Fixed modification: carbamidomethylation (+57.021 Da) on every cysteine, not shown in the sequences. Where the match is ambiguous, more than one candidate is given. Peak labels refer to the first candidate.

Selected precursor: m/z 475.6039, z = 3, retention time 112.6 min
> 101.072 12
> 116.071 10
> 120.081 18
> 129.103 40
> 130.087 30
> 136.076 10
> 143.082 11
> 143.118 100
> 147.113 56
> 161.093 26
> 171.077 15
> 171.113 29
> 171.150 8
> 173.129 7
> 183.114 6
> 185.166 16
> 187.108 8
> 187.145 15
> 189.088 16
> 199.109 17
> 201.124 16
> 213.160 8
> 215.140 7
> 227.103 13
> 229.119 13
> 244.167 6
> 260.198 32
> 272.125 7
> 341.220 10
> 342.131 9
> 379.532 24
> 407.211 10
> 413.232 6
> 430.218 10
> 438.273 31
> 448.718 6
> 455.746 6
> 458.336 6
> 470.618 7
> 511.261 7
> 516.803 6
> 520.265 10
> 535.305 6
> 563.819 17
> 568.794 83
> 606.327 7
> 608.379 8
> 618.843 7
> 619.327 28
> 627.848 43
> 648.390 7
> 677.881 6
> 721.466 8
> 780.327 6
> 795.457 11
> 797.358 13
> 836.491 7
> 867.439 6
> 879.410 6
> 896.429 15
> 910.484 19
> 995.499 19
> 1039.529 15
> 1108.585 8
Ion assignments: [(147.113, "y1 +K"), (260.198, "y2 +L"), (458.336, "y4 +VV"), (563.819, "y9^2"), (627.848, "y10^2 +Q"), (171.113, "b2 +AV"), (129.103, "y1-H2O"), (130.087, "y1-NH3"), (618.843, "y10-H2O^2"), (143.118, "a2"), (101.072, "immonium Q"), (120.081, "immonium F"), (136.076, "immonium Y")]
Best match: AVQSFRYDVVLK, probability 90%
Formula: C66H105N17O18
Precursor error: +5.3 ppm
Backbone bonds with an ion: 5 of 11
Protein match: Mitochondrial transcription rescue factor 1 (MTRES1, Q9P0P8)
Protein positions: 138-149
Stretches of unproven order: A1-V2, S4-D8

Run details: The sample was sourced from Homo sapiens. Conditions of this sample: material: colorectal tissue, microdissected cells (FFPE); clinical group: cancer. Proteolysis: trypsin. Fragmentation method: HCD.